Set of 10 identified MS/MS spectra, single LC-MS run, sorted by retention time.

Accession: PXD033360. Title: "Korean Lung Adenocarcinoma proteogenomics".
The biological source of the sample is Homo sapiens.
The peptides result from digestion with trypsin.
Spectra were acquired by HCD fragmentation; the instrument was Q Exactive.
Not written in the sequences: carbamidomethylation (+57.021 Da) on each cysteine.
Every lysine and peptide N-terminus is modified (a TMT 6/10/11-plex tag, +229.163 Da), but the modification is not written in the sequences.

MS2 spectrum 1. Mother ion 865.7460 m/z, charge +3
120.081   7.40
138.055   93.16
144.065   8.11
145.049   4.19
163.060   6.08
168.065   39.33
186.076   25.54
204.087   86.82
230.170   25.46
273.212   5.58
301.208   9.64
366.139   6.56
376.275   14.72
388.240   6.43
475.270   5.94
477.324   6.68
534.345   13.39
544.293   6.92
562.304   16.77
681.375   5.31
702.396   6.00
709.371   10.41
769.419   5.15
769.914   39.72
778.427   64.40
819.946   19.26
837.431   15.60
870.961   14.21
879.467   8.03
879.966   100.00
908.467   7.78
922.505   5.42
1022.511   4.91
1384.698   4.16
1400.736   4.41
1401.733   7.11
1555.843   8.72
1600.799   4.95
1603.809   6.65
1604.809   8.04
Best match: ASSSFQANGTK carrying about 1038 Da of N-glycan of unsettled composition, taking the precursor as the M+1 isotope peak [high, 90%]
Measured neutral mass: 2594.216 Da
Peak annotations: {"Imm-F": 120.081, "HexNAc fragment oxonium": 138.055, "HexNAc fragment oxonium": 144.065, "HexNAc-2H2O oxonium": 168.065, "HexNAc-H2O oxonium": 186.076, "HexNAc oxonium": 204.087, "whole tag": 230.170, "a1": 273.212, "b1": 301.208, "HexHexNAc oxonium": 366.139, "y1": 376.275, "b2": 388.240, "b3": 475.270, "y2": 477.324, "y3": 534.345, "b4-18": 544.293, "b4": 562.304, "a5": 681.375, "y5-17": 702.396, "b5": 709.371, "Y0^2": 778.427, "b6": 837.431, "Y1^2": 879.966, "b7": 908.467, "b8": 1022.511, "Y0": 1555.843}

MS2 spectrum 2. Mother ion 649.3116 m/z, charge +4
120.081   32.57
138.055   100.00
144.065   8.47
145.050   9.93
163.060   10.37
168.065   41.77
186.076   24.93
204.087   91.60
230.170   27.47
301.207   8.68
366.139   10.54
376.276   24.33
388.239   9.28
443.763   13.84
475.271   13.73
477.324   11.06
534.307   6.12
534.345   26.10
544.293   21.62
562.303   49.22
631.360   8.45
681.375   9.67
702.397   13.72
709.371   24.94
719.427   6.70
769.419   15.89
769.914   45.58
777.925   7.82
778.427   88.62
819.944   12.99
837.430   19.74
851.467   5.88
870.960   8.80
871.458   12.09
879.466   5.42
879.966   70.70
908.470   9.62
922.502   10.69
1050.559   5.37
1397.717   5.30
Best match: ASSSFQANGTK, glycosylated (about 1038 Da of glycan, composition uncertain) [high, 90%]
Measured neutral mass: 2593.217 Da
Peak annotations: {"Imm-F": 120.081, "HexNAc fragment oxonium": 138.055, "HexNAc fragment oxonium": 144.065, "HexNAc-2H2O oxonium": 168.065, "HexNAc-H2O oxonium": 186.076, "HexNAc oxonium": 204.087, "whole tag": 230.170, "b1": 301.207, "HexHexNAc oxonium": 366.139, "y1": 376.276, "b2": 388.239, "b3": 475.271, "y2": 477.324, "a4": 534.307, "y3": 534.345, "b4-18": 544.293, "b4": 562.303, "y4-17": 631.360, "a5": 681.375, "y5-17": 702.397, "b5": 709.371, "y5": 719.427, "Y0^2": 778.427, "b6": 837.430, "Y1^2": 879.966, "b7": 908.470}

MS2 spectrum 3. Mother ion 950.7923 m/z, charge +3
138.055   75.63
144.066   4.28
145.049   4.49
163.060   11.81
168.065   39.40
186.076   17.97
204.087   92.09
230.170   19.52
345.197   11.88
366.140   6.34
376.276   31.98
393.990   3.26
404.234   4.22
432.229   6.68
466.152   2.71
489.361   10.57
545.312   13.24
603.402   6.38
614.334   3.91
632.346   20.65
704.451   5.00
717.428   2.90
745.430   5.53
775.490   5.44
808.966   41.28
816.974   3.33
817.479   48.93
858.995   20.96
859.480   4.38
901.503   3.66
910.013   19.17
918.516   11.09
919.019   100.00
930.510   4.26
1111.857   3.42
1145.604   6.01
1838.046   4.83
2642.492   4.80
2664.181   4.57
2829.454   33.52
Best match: DSLSIN[Glycan:HexNAc2Hex5]ATNIK [high, 90%]
Bonds covered: 10 of 10 | Source protein: Epidermal growth factor receptor (EGFR, P00533) | Measured neutral mass: 2849.355 Da | Order not fixed by the main ion series: none
Peak annotations: {"HexNAc fragment oxonium": 138.055, "HexNAc fragment oxonium": 144.066, "HexNAc-2H2O oxonium": 168.065, "HexNAc-H2O oxonium": 186.076, "HexNAc oxonium": 204.087, "whole tag": 230.170, "b1": 345.197, "HexHexNAc oxonium": 366.140, "y1": 376.276, "a2": 404.234, "b2": 432.229, "y2": 489.361, "b3": 545.312, "y3": 603.402, "b4-18": 614.334, "b4": 632.346, "y4": 704.451, "b5": 745.430, "y5": 775.490, "Y0^2": 817.479, "b6": 859.480, "Y1^2": 919.019, "b7": 930.510, "b9": 1145.604}

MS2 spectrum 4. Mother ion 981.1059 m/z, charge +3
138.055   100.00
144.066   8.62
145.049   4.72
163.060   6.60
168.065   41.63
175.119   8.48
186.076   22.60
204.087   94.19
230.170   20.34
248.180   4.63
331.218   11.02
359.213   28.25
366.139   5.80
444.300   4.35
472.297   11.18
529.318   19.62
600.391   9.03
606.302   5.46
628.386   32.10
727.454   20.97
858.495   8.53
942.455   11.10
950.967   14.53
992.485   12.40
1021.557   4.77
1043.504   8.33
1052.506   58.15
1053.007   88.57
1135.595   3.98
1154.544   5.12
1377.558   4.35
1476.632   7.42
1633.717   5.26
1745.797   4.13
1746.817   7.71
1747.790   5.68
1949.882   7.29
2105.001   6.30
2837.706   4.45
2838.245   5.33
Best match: ELGVVMYNCSCLAR plus an N-glycan near 1038 Da; its composition is open, taking the precursor as the M+2 isotope peak [high, 90%]
Measured neutral mass: 2940.296 Da
Peak annotations: {"HexNAc fragment oxonium": 138.055, "HexNAc fragment oxonium": 144.066, "HexNAc-2H2O oxonium": 168.065, "y1": 175.119, "HexNAc-H2O oxonium": 186.076, "HexNAc oxonium": 204.087, "whole tag": 230.170, "a1": 331.218, "b1": 359.213, "HexHexNAc oxonium": 366.139, "a2": 444.300, "b2": 472.297, "b3": 529.318, "a4": 600.391, "y5": 606.302, "b4": 628.386, "b5": 727.454, "b6": 858.495, "Y0^2": 950.967, "b7": 1021.557, "Y1^2": 1052.506, "Y1^2 M+1": 1053.007, "b8": 1135.595}

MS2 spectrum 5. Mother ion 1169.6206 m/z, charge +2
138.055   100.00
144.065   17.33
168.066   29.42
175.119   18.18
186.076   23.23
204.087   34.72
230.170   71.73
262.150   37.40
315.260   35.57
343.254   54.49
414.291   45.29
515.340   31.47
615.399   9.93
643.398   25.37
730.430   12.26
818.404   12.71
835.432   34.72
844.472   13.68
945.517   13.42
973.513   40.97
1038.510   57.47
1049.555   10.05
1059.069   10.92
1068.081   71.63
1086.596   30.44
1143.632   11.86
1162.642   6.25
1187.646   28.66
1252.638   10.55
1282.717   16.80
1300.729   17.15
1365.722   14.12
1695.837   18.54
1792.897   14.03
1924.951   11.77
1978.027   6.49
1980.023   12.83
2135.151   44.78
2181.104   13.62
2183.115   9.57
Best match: LATQSNEITIPVTFESR + O-linked sugar of composition HexNAc1 (+203.079 Da) (site open) [high, 90%]
Measured neutral mass: 2337.227 Da
Peak annotations: {"HexNAc fragment oxonium": 138.055, "HexNAc fragment oxonium": 144.065, "HexNAc-2H2O oxonium": 168.066, "y1": 175.119, "HexNAc-H2O oxonium": 186.076, "HexNAc oxonium": 204.087, "whole tag": 230.170, "y2": 262.150, "a1": 315.260, "b1": 343.254, "b2": 414.291, "b3": 515.340, "a4": 615.399, "b4": 643.398, "b5": 730.430, "y7-17": 818.404, "y7": 835.432, "b6": 844.472, "a7": 945.517, "b7": 973.513, "y9": 1049.555, "Y0^2": 1068.081, "b8": 1086.596, "y10": 1162.642, "b9": 1187.646, "b10-18": 1282.717, "b10": 1300.729, "y16": 1792.897, "Y0": 2135.151}

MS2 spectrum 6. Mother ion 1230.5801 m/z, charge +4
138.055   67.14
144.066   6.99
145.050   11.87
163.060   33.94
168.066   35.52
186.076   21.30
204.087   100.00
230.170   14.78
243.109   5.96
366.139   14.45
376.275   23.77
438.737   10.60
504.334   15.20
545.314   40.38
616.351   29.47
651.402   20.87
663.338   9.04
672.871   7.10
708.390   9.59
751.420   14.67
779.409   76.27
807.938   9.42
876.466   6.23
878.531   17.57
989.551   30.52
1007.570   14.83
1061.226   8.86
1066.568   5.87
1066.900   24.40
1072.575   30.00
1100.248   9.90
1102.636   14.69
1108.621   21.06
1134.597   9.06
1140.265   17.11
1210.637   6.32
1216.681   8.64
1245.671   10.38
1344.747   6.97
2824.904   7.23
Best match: SLDAYPILNQAQALEN[Glycan:HexNAc2Hex8]HTEVQFQK at M+1 [high, 90%]
Bonds covered: 15 of 23 | Source protein: Integrin alpha-3 (ITGA3, P26006) | Measured neutral mass: 4918.291 Da (M+1 peak) | Order not fixed by the main ion series: S1-D3, A11-N16, V20-Q21
Peak annotations: {"HexNAc fragment oxonium": 138.055, "HexNAc fragment oxonium": 144.066, "HexNAc-2H2O oxonium": 168.066, "HexNAc-H2O oxonium": 186.076, "HexNAc oxonium": 204.087, "whole tag": 230.170, "int. NQ": 243.109, "HexHexNAc oxonium": 366.139, "y1": 376.275, "y2": 504.334, "b3": 545.314, "b4": 616.351, "y3": 651.402, "a5": 751.420, "b5": 779.409, "b6": 876.466, "y5": 878.531, "b7": 989.551, "y6": 1007.570, "Y0^3": 1072.575, "b8": 1102.636, "y7": 1108.621, "Y1^3": 1140.265, "b9": 1216.681, "y8": 1245.671, "b10": 1344.747}

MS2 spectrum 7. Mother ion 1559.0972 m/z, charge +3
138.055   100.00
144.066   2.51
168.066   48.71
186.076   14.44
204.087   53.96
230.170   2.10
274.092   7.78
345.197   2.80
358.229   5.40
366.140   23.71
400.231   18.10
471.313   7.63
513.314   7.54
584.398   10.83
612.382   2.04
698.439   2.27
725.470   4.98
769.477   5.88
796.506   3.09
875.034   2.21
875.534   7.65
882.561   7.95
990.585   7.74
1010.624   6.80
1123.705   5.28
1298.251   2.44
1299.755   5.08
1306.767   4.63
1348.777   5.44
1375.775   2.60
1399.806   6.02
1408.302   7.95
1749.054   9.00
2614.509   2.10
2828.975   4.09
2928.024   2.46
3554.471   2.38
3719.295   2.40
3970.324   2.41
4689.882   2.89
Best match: QLINALQINNTAVGHALVLPAGR plus an N-glycan near 2061 Da; its composition is open, taking the precursor as the M+2 isotope peak [high, 90%]
Measured neutral mass: 4674.270 Da
Peak annotations: {"HexNAc fragment oxonium": 138.055, "HexNAc fragment oxonium": 144.066, "HexNAc-2H2O oxonium": 168.066, "HexNAc-H2O oxonium": 186.076, "HexNAc oxonium": 204.087, "whole tag": 230.170, "b1": 358.229, "HexHexNAc oxonium": 366.140, "y4": 400.231, "b2": 471.313, "y5": 513.314, "b3": 584.398, "y6": 612.382, "b4": 698.439, "y7": 725.470, "b5": 769.477, "y8": 796.506, "b6": 882.561, "y10": 990.585, "b7": 1010.624, "b8": 1123.705, "Y0^2": 1306.767, "y14": 1375.775, "Y1^2": 1408.302}

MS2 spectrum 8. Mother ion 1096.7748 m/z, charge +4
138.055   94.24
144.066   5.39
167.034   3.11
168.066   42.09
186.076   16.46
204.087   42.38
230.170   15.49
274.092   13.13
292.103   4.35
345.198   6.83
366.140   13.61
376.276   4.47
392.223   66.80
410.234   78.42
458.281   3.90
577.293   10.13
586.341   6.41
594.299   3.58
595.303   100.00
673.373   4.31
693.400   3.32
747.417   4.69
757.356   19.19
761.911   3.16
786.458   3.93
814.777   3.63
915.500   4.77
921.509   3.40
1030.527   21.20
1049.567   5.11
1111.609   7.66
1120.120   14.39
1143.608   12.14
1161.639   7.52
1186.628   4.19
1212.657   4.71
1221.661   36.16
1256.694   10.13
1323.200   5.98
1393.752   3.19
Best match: DLQSLEDILHQVENK plus an N-glycan near 2143 Da; its composition is open, taking the precursor as the M+2 isotope peak [high, 90%]
Measured neutral mass: 4383.070 Da
Peak annotations: {"HexNAc fragment oxonium": 138.055, "HexNAc fragment oxonium": 144.066, "HexNAc-2H2O oxonium": 168.066, "HexNAc-H2O oxonium": 186.076, "HexNAc oxonium": 204.087, "whole tag": 230.170, "b1": 345.198, "HexHexNAc oxonium": 366.140, "y1": 376.276, "b2": 458.281, "b3": 586.341, "b4": 673.373, "b5": 786.458, "Y1^3": 814.777, "b6": 915.500, "b7": 1030.527, "Y0^2": 1120.120, "b8": 1143.608, "Y1^2": 1221.661, "b9": 1256.694, "Y2^2": 1323.200, "b10": 1393.752}

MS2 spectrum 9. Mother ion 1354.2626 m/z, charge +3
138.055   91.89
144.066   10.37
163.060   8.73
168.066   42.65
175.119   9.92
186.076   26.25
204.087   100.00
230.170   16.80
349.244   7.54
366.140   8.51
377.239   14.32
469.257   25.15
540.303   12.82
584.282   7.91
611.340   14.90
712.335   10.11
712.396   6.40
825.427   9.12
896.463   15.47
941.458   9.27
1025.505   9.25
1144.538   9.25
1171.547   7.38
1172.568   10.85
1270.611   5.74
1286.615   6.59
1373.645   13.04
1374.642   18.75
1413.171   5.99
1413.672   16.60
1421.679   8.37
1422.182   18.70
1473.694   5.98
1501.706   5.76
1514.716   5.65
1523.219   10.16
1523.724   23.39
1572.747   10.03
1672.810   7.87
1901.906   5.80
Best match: FYATN[Glycan:HexNAc2Hex5]DTEVAQSNFEALQDFFR at M+2 [high, 90%]
Bonds covered: 16 of 21 | Source protein: Lysosomal protective protein (CTSA, P10619) | Measured neutral mass: 4059.766 Da (M+2 peak) | Order not fixed by the main ion series: T4-D6, T7-E8, L17-Q18
Peak annotations: {"HexNAc fragment oxonium": 138.055, "HexNAc fragment oxonium": 144.066, "HexNAc-2H2O oxonium": 168.066, "y1": 175.119, "HexNAc-H2O oxonium": 186.076, "HexNAc oxonium": 204.087, "whole tag": 230.170, "a1": 349.244, "HexHexNAc oxonium": 366.140, "b1": 377.239, "y3": 469.257, "b2": 540.303, "y4": 584.282, "b3": 611.340, "y6": 825.427, "y7": 896.463, "b6": 941.458, "y8": 1025.505, "b8": 1171.547, "y9": 1172.568, "b9": 1270.611, "y10": 1286.615, "y11": 1373.645, "y11 M+1": 1374.642, "Y0^2": 1421.679, "Y0^2 M+1": 1422.182, "y12": 1501.706, "Y1^2": 1523.219, "Y1^2 M+1": 1523.724, "y13": 1572.747, "y16": 1901.906}

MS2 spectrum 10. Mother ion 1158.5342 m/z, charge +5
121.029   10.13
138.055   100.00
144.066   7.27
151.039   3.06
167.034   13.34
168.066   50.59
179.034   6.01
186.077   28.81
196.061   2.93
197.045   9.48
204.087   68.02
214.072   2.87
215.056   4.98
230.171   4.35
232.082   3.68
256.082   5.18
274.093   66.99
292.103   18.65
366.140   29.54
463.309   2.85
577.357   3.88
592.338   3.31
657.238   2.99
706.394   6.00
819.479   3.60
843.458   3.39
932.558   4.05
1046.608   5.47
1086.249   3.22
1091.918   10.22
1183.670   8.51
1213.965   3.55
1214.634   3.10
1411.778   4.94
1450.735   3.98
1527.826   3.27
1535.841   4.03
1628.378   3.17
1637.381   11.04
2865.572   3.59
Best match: AFEN[Glycan:HexNAc5Hex6Fuc1NeuAc2]VTDLQWLILDHNLLENSK at M+2 [high, 90%]
Bonds covered: 8 of 21 | Source protein: Lumican (LUM, P51884) | Measured neutral mass: 5787.635 Da (M+2 peak) | Order not fixed by the main ion series: A1-I12, L13-D14, S21-K22
Peak annotations: {"HexNAc fragment oxonium": 138.055, "HexNAc fragment oxonium": 144.066, "HexNAc-2H2O oxonium": 168.066, "HexNAc-H2O oxonium": 186.077, "HexNAc oxonium": 204.087, "whole tag": 230.171, "NeuAc-H2O oxonium": 274.093, "NeuAc oxonium": 292.103, "HexHexNAc oxonium": 366.140, "y2": 463.309, "y3": 577.357, "y8^2": 592.338, "HexHexNAcNeuAc oxonium": 657.238, "y4": 706.394, "y5": 819.479, "y6": 932.558, "y7": 1046.608, "Y1^3": 1091.918, "y8": 1183.670, "y10": 1411.778, "Y0^2": 1535.841, "Y1^2": 1637.381}